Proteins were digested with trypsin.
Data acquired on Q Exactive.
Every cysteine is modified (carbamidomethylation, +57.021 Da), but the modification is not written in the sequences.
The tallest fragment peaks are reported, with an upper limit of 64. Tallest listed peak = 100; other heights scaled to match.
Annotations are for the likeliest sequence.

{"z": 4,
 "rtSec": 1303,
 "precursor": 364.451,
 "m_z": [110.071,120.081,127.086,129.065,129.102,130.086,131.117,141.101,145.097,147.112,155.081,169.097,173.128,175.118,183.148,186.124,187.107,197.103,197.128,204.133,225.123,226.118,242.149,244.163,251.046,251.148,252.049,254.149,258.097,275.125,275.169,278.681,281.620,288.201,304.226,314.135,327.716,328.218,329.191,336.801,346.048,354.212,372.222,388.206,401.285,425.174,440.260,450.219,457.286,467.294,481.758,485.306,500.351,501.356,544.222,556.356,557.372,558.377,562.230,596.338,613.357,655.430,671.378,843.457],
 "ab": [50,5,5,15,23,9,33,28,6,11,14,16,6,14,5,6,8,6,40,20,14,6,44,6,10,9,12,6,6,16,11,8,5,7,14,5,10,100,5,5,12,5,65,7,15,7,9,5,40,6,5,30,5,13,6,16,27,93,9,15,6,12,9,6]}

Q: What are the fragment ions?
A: y1 +K = 147.11; y2 +P = 244.16; y4 +GR = 457.29; y5 +V = 556.36; y5++ = 278.68; y5+++ = 186.12; y6 +D = 671.38; y8 +TA = 843.46; b2 +[-17.0265]-QI = 225.12; b8++ = 450.22; y1-H2O = 129.10; y1-NH3 = 130.09; y4-NH3 = 440.26; y9-H2O++ = 481.76; a2 = 197.13; internal IHH = 388.21; internal HTAD = 425.17; imm(H) = 110.07

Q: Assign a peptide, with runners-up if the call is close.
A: [-17.0265]-QIIHHTADVGRPK, probability 99%
Probable co-eluting peptide: APGVIIR (2+), giving b2 = 169.10; y1 = 175.12; b3 = 226.12; y2 = 288.20; y3 = 401.29; y4 = 500.35; y5 = 557.37